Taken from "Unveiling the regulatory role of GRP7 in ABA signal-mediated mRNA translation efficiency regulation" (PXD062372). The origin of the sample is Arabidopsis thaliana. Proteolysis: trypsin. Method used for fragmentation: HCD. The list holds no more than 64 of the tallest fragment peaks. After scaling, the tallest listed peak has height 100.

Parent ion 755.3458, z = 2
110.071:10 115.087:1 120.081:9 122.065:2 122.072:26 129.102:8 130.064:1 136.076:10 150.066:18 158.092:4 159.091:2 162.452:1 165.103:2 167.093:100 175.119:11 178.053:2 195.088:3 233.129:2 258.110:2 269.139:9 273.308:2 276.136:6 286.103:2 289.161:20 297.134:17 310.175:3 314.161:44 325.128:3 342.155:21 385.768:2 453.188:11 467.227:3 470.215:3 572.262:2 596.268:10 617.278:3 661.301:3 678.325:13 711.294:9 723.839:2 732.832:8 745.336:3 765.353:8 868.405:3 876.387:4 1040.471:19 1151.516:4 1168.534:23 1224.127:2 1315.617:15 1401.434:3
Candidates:
1. H(+57.02)FQFQSPYEGGR - more likely than not, 65%
2. (+57.02)-HFQFQSPYEGGR - less likely, 25%
Localization is not certain.
Protein: Oleosin 21.2 kDa (At5g40420, Q39165); Neutral mass: 1508.677 Da
Marked peaks (best match): 110.07: imm. H, 120.08: imm. F, 136.08: imm. Y, 158.09: y1-NH3, 167.09: a1, 175.12: y1, 289.16: y3, 314.16: a2, 342.16: b2, 453.19: b3-NH3, 470.22: b3, 617.28: b4, 661.30: y6-NH3, 678.33: y6, 745.34: b5, 765.35: y7, 876.39: y8-NH3, 1040.47: y9, 1151.52: y10-NH3, 1168.53: y10, 1315.62: y11